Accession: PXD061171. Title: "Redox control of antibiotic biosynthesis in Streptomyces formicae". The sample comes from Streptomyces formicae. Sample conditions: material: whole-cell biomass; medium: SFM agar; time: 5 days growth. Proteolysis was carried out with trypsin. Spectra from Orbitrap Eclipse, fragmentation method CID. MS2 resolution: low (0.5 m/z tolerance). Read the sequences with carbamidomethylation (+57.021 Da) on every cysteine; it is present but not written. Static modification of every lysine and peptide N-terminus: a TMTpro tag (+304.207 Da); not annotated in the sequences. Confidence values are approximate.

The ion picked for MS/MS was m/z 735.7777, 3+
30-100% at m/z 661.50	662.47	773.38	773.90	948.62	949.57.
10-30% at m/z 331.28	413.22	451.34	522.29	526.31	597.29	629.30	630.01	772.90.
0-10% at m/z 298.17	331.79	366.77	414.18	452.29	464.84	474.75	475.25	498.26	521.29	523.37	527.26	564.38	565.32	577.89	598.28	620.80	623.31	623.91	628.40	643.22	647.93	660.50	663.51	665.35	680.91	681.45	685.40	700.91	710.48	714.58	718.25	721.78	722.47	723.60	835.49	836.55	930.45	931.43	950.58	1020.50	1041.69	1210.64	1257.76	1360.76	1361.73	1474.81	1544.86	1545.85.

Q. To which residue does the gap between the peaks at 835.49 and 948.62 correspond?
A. Taking the difference yields 113.13, in agreement with leucine or isoleucine (L/I), residue mass 113.08.

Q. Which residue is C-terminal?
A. The residue is lysine (K).

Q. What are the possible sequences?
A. VFGGGIIPEADIAPLK, 99%

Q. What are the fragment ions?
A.
451.34,y1
564.38,y2
661.50,y3
331.28,y3 2+
366.77,y4 2+
1257.76,y9
629.30,y9 2+
665.35,b4
722.47,b5
835.49,b6
948.62,b7
623.31,b10 2+
1360.76,b11
680.91,b11 2+
1544.86,b13
773.38,b13 2+
714.58,y4-H2O
452.29,y1 isotope
565.32,y2 isotope
662.47,y3 isotope
723.60,b5 isotope

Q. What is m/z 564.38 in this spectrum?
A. The annotation at m/z 564.38 is y2, which stands for the last 2 residues (LK), charge 1+.

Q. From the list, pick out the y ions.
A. y1, y2, y3, y4 and y9.

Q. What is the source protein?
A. Putative isobutyryl-CoA mutase, chain B (KY5_4891, A0A291QDY2), residues 92 to 107.